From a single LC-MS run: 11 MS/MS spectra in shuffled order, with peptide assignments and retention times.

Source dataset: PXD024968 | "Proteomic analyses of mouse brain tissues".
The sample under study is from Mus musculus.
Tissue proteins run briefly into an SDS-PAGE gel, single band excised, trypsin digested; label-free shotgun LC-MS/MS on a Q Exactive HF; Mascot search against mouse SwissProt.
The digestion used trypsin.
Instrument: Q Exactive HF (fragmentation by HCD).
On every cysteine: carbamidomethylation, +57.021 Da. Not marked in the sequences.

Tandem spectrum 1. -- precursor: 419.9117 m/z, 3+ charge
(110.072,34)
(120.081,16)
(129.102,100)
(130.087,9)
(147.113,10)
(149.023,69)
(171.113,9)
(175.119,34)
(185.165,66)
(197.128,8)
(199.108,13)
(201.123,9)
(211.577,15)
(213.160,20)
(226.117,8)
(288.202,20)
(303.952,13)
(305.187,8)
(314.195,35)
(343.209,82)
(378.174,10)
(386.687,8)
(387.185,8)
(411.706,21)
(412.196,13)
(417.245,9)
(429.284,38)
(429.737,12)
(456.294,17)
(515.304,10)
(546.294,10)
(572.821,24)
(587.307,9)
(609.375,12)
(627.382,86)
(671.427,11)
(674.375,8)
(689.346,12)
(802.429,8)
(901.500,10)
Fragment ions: 175.119: y1; 343.209: y3; 456.294: y4; 671.427: y6; 901.500: y8; 515.304: y9++; 572.821: y10++; 587.307: b5; 802.429: b7; 201.123: a2
Proposed peptide: LDKTESKIPAR
Estimated confidence: almost certain
RT (min): 12.8

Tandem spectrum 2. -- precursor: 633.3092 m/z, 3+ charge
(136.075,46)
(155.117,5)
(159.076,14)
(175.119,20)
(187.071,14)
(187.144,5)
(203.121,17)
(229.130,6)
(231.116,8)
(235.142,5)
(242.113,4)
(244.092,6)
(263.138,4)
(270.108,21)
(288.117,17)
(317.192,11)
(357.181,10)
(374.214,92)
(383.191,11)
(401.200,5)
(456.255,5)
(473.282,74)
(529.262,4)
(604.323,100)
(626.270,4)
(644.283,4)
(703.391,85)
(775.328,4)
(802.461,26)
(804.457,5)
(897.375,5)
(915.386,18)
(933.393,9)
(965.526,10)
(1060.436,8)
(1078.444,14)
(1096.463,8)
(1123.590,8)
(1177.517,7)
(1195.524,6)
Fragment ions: 175.119: y1; 317.192: y3; 374.214: y4; 473.282: y5; 604.323: y6; 703.391: y7; 802.461: y8; 965.526: y9; 1123.590: y11; 187.071: b2; 288.117: b3; 401.200: b4; 529.262: b5; 644.283: b6; 775.328: b7; 933.393: b9; 1096.463: b10; 1195.524: b11; 229.130: y2-NH3; 456.255: y5-NH3; 270.108: b3-H2O; 383.191: b4-H2O; 626.270: b6-H2O; 915.386: b9-H2O; 1078.444: b10-H2O; 1177.517: b11-H2O; 159.076: a2; 203.121: internal VM-CO; 231.116: internal VM; 235.142: internal YV-CO; 244.092: internal QD; 263.138: internal YV; 136.075: Imm-Y
Proposed peptide: DATLQDMGTYVVMVGAAR
Estimated confidence: almost certain
RT (min): 82.1

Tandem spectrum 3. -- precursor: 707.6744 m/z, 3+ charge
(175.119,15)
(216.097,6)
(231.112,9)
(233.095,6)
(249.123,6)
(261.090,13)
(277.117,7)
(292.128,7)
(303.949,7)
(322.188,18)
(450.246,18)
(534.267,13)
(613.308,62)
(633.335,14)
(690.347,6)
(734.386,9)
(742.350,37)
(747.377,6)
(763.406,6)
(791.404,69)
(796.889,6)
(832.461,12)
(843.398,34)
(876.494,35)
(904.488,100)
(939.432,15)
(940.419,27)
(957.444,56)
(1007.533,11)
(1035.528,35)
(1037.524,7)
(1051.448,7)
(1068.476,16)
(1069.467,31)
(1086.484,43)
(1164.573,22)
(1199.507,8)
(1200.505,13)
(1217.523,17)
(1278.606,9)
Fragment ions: 175.119: y1; 322.188: y2; 450.246: y3; 613.308: y4; 742.350: y5; 843.398: y6; 957.444: y7; 1086.484: y8; 1217.523: y9; 534.267: b4; 633.335: b5; 734.386: b6; 791.404: b7; 904.488: b8; 1035.528: b9; 1164.573: b10; 1278.606: b11; 939.432: y7-H2O; 940.419: y7-NH3; 1068.476: y8-H2O; 1069.467: y8-NH3; 1199.507: y9-H2O; 1200.505: y9-NH3; 763.406: a7; 876.494: a8; 1007.533: a9; 216.097: internal NT; 233.095: internal ME-CO; 249.123: internal FE-CO; 261.090: internal ME; 277.117: internal FE; 292.128: internal YQ
Proposed peptide: TRFEVTGLMENTEYQFR
Estimated confidence: almost certain
RT (min): 64.7

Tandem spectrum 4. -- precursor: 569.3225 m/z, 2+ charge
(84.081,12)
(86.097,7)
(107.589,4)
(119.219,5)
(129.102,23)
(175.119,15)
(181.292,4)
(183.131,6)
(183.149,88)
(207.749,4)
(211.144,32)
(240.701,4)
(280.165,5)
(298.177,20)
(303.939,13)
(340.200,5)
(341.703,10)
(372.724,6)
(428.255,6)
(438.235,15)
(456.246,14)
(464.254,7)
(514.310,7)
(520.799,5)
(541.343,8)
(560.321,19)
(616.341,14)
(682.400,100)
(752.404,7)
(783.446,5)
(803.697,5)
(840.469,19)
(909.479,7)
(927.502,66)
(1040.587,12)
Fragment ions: 175.119: y1; 514.310: y4; 682.400: y6; 341.703: y6++; 783.446: y7; 840.469: y8; 927.502: y9; 464.254: y9++; 1040.587: y10; 520.799: y10++; 211.144: b2; 298.177: b3; 456.246: b5; 280.165: b3-H2O; 438.235: b5-H2O; 183.149: a2; 560.321: precursor-H2O++; 340.200: internal PNK; 84.081: Imm-K-NH3; 86.097: Imm-L/I
Proposed peptide: PLSGTPAPNKR
Estimated confidence: almost certain
RT (min): 12.1

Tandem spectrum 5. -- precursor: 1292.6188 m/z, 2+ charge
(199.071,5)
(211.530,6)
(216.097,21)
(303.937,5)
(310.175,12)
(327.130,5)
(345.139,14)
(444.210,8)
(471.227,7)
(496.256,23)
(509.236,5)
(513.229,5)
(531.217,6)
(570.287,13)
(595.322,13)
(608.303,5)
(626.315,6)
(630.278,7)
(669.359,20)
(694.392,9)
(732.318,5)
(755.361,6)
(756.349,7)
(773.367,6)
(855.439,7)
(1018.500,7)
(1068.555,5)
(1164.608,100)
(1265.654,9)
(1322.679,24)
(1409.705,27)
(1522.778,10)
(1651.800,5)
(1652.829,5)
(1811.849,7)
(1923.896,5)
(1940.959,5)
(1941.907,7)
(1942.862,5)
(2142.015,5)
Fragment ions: 310.175: y2; 496.256: y3; 595.322: y4; 694.392: y5; 1164.608: y9; 1265.654: y10; 1322.679: y11; 1409.705: y12; 1522.778: y13; 1811.849: y15; 216.097: b2; 345.139: b3; 444.210: b4; 773.367: b7; 1923.896: y16-NH3; 1018.500: y17-H2O++; 199.071: b2-NH3; 327.130: b3-H2O; 513.229: b5-H2O; 626.315: b6-H2O; 755.361: b7-H2O; 756.349: b7-NH3; 570.287: internal PPFEV; 669.359: internal PPFEVV
Proposed peptide: NTEVSLECELSGTPPFEVVWYK
Estimated confidence: almost certain
RT (min): 83.6

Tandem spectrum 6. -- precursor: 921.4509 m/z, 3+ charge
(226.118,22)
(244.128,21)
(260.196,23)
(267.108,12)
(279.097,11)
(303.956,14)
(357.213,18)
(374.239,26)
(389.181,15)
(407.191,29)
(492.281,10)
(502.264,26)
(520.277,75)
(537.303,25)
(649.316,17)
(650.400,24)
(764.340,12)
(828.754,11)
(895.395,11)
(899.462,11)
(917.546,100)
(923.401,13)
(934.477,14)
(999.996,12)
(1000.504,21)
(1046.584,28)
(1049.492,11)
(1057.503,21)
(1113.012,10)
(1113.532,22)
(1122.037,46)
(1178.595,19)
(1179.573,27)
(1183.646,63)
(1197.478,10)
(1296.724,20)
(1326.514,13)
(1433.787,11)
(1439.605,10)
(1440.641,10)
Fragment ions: 260.196: y2; 374.239: y3; 537.303: y4; 917.546: y8; 1046.584: y9; 1183.646: y10; 1296.724: y11; 1433.787: y12; 934.477: y16++; 999.996: y17++; 1057.503: y18++; 1122.037: y19++; 828.754: y21+++; 279.097: b2; 407.191: b3; 520.277: b4; 649.316: b5; 764.340: b6; 895.395: b7; 923.401: b15++; 1113.532: b19++; 357.213: y3-NH3; 389.181: b3-H2O; 502.264: b4-H2O; 492.281: a4; 244.128: internal DK; 267.108: internal HE; 1000.504: y17++ isotope
Proposed peptide: YDKIEDMAMMTHLHEPAVLYNLK
Estimated confidence: almost certain
RT (min): 65.6

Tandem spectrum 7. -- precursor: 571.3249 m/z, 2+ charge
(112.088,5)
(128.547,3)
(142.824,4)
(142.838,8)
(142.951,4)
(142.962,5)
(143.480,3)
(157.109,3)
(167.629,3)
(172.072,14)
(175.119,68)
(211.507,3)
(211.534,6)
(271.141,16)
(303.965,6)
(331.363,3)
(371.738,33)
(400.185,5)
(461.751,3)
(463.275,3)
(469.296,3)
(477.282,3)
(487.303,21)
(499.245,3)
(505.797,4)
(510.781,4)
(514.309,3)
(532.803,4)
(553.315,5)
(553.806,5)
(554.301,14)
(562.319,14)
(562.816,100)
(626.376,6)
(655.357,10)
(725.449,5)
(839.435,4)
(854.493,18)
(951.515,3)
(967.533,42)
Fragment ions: 175.119: y1; 487.303: y4; 371.738: y6++; 514.309: y9++; 172.072: b2; 271.141: b3; 400.185: b4; 499.245: b5; 655.357: b6; 839.435: b8; 967.533: b9; 157.109: y1-H2O; 469.296: y4-H2O; 626.376: y5-NH3; 725.449: y6-NH3; 854.493: y7-NH3; 477.282: y8-NH3++; 505.797: y9-NH3++; 562.319: precursor-H2O++; 562.816: precursor-NH3++; 112.088: Imm-R-NH3
Proposed peptide: NGVEVRPSKR
Estimated confidence: almost certain
RT (min): 7.8

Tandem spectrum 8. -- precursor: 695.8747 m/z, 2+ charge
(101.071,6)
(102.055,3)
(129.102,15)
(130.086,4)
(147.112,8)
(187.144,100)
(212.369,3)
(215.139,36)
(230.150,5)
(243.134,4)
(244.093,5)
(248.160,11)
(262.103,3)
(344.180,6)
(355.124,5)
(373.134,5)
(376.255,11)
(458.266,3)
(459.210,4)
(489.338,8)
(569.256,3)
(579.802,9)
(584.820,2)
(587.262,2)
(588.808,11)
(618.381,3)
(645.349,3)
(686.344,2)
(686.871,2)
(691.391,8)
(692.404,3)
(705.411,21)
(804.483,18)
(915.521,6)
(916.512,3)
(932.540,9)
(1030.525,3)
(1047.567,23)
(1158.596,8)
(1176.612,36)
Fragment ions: 147.112: y1; 248.160: y2; 376.255: y3; 489.338: y4; 618.381: y5; 705.411: y6; 804.483: y7; 932.540: y8; 1047.567: y9; 1176.612: y10; 588.808: y10++; 645.349: y11++; 215.139: b2; 344.180: b3; 459.210: b4; 587.262: b5; 129.102: y1-H2O; 130.086: y1-NH3; 230.150: y2-H2O; 915.521: y8-NH3; 458.266: y8-NH3++; 1158.596: y10-H2O; 579.802: y10-H2O++; 569.256: b5-H2O; 187.144: a2; 686.871: precursor-H2O++; 243.134: internal LE; 244.093: internal DQ; 355.124: internal EDQ-H2O; 373.134: internal EDQ; 101.071: Imm-Q; 102.055: Imm-E
Proposed peptide: TLEDQVSELKTK
Estimated confidence: almost certain
RT (min): 36.8

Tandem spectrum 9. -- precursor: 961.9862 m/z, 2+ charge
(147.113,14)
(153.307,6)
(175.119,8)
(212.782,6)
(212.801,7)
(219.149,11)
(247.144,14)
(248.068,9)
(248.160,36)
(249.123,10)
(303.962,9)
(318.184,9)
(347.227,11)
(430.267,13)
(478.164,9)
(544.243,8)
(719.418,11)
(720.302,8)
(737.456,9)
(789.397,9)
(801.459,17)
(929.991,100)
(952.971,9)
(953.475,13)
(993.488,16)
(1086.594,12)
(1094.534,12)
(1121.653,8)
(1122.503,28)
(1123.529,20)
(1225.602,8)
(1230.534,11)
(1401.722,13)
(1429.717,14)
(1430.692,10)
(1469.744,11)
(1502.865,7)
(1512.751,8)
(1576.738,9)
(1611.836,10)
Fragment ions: 147.113: y1; 248.160: y2; 347.227: y3; 801.459: y7; 1086.594: y9; 248.068: b2; 478.164: b4; 993.488: b8; 1122.503: b9; 1429.717: b12; 1576.738: b13; 430.267: y4-CH4SO; 737.456: y7-CH4SO; 720.302: b6-H2O; 1512.751: b13-CH4SO; 1094.534: a9; 1401.722: a12; 929.991: precursor-CH4SO++; 952.971: precursor-H2O++; 953.475: precursor-NH3++
Proposed peptide: CSTELFVREPPIM[Oxidation]VTK
Estimated confidence: almost certain
RT (min): 52.2

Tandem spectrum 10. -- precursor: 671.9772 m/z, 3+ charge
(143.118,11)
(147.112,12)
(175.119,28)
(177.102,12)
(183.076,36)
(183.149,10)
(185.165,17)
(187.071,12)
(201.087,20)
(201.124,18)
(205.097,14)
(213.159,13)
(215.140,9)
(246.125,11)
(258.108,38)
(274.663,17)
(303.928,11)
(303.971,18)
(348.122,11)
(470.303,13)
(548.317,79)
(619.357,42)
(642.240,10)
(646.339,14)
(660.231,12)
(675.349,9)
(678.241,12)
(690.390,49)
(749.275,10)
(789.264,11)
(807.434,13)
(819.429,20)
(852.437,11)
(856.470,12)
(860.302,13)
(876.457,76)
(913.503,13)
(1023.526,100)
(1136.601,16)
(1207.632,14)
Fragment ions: 175.119: y1; 548.317: y4; 274.663: y4++; 619.357: y5; 690.390: y6; 819.429: y7; 876.457: y8; 1023.526: y9; 1136.601: y10; 201.087: b2; 258.108: b3; 183.076: b2-H2O; 642.240: b7-H2O; 789.264: b8-H2O; 860.302: b9-H2O; 177.102: internal FG-CO; 187.071: internal DA; 205.097: internal FG; 348.122: internal AEM[Oxidation]
Proposed peptide: [Acetyl]-SAGSDAEM[Oxidation]AIFGEAAPYLR
Estimated confidence: almost certain
RT (min): 86.1

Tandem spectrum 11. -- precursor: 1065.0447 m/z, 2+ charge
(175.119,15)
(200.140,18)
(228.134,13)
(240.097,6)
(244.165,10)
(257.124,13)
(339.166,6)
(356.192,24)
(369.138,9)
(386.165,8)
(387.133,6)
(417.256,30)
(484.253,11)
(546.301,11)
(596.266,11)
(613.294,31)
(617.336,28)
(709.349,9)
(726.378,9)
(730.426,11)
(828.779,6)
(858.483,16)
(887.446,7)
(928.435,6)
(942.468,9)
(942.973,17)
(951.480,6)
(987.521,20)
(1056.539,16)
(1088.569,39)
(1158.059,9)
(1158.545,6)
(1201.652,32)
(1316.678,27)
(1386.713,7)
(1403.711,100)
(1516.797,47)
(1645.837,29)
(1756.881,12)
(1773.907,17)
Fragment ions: 175.119: y1; 417.256: y4; 546.301: y5; 617.336: y6; 730.426: y7; 858.483: y8; 987.521: y9; 1088.569: y10; 1201.652: y11; 1316.678: y12; 1403.711: y13; 1516.797: y14; 1645.837: y15; 1773.907: y16; 887.446: y16++; 951.480: y17++; 228.134: b2; 356.192: b3; 484.253: b4; 613.294: b5; 726.378: b6; 928.435: b8; 1756.881: y16-NH3; 942.468: y17-H2O++; 942.973: y17-NH3++; 339.166: b3-NH3; 596.266: b5-NH3; 709.349: b6-NH3; 200.140: a2; 1056.539: precursor-NH3++; 257.124: internal QQ; 386.165: internal QQE
Proposed peptide: NLQQEISDLTEQIAEGGKR
Estimated confidence: almost certain
RT (min): 79.1